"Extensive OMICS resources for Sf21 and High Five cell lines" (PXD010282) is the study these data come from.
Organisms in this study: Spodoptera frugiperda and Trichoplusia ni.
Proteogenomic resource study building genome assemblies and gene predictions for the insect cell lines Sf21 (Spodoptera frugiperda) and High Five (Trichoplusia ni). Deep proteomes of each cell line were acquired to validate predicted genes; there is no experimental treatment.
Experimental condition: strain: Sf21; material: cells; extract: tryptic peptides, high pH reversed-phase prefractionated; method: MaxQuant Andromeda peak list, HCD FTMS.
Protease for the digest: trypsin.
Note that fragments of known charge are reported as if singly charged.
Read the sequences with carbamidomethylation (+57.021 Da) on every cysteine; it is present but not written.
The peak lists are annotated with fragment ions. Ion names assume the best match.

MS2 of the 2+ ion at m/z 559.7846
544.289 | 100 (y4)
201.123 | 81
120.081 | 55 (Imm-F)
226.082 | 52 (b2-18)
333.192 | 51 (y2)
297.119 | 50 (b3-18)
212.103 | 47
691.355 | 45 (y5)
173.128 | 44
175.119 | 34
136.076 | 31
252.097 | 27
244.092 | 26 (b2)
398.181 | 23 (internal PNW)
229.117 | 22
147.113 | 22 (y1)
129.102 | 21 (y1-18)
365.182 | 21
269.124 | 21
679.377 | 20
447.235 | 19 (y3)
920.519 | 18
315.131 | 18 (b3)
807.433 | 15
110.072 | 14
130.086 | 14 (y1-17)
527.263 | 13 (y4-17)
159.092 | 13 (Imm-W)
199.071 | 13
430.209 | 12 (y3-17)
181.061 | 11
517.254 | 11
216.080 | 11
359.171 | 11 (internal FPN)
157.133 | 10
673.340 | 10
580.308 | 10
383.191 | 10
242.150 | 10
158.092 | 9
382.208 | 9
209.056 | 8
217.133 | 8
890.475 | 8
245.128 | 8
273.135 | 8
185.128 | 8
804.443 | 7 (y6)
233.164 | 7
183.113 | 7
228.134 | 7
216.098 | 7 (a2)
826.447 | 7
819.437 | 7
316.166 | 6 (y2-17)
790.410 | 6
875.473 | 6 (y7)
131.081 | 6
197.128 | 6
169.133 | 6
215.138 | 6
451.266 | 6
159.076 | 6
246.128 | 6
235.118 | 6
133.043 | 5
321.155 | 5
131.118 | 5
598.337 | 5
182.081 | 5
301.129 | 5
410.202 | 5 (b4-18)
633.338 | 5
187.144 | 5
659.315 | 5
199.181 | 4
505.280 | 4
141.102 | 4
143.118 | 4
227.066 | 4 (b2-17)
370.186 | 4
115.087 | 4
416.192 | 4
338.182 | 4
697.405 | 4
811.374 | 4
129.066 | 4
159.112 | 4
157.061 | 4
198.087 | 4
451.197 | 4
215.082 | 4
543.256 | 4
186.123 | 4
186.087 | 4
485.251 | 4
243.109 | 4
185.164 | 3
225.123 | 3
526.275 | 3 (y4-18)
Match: ENALFPNWK, probability 99%
Modifications: none | Measured neutral mass: 1117.555 Da | Stretches of unproven order: E1-N2